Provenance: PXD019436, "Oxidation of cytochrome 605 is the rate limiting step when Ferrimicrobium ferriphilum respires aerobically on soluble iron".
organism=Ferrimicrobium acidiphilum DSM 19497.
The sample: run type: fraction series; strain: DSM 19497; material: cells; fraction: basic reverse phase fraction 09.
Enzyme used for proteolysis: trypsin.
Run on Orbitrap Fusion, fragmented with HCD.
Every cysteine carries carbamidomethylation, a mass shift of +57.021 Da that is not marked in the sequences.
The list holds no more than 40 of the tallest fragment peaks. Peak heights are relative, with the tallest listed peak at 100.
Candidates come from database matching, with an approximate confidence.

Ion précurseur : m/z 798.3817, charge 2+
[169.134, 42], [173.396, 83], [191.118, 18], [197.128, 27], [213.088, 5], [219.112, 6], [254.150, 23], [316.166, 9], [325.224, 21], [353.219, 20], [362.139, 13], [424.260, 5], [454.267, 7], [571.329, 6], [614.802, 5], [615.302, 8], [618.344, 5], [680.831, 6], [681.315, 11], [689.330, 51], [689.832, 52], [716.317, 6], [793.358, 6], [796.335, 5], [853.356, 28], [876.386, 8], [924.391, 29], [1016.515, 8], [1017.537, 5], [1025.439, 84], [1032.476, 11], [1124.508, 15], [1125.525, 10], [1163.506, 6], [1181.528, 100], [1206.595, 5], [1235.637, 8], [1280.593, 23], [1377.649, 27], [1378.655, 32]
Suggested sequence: AFPVGVTAGDRYPDM
How sure: 99%
Modifications: none
Elemental formula: C71H106N18O22S
Calculated mass: 1594.7450 Da
Error: +2.4 ppm
Protein: General stress protein 69 (yhdN3, A0A0D8FR33)
Residues: 307-321
Taxon: Ferrimicrobium acidiphilum
Cleavage: one end was not made by the enzyme
Residues whose order the peaks leave open: A1-F2, D10-Y12, P13-M15
Ion assignments: int PV-CO 169.134; a2 191.118; int PV 197.128; int PD 213.088; b2 219.112; int PVG 254.150; b3 316.166; int PVGV 353.219; y3 362.139; int PVGVT 454.267; b6 571.329; y13++ 689.330; y13++ M+1 689.832; y6 796.335; y7 853.356; y8 924.391; y9 1025.439; y10 1124.508; y11-H2O 1163.506; y11 1181.528; y12 1280.593; y13 1377.649; y13 M+1 1378.655